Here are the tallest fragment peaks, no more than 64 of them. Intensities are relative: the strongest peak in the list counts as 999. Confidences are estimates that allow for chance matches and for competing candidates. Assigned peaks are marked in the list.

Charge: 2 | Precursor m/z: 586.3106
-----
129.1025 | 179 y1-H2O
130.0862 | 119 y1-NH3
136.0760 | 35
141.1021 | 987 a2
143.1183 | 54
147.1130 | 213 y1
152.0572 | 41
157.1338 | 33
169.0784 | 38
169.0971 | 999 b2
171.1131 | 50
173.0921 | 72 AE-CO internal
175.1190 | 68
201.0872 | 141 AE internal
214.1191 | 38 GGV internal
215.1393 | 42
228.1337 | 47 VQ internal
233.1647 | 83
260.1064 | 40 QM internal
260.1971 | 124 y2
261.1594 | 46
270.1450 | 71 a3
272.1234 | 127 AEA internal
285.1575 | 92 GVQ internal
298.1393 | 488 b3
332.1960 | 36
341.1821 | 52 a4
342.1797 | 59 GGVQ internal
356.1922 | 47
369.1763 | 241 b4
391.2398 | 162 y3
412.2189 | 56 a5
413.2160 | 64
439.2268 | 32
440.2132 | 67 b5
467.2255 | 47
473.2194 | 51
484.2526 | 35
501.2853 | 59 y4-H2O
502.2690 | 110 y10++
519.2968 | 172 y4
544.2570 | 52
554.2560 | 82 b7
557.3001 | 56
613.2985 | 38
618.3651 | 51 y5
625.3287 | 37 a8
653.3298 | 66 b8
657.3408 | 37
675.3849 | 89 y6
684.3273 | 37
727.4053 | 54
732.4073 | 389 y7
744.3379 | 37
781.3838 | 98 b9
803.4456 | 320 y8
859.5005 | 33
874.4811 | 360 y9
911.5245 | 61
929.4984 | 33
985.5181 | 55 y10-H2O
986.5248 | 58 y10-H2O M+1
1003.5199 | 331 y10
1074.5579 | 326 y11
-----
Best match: PAEAAGGVQMLK
Match confidence: 0.99
PTMs: none
Chemical formula: C50H86N14O16S
Error: -0.0 ppm
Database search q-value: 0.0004
Organism: Cupriavidus metallidurans
Termini: one end was not made by the enzyme

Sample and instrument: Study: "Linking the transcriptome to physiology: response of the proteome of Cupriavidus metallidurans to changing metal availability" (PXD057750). The sample is from Cupriavidus metallidurans CH34. The sample: medium: Tris-buffered mineral salt medium with sodium gluconate. Proteins were subjected to digestion with trypsin. Acquisition details: instrument Orbitrap Exploris 480, fragmentation HCD.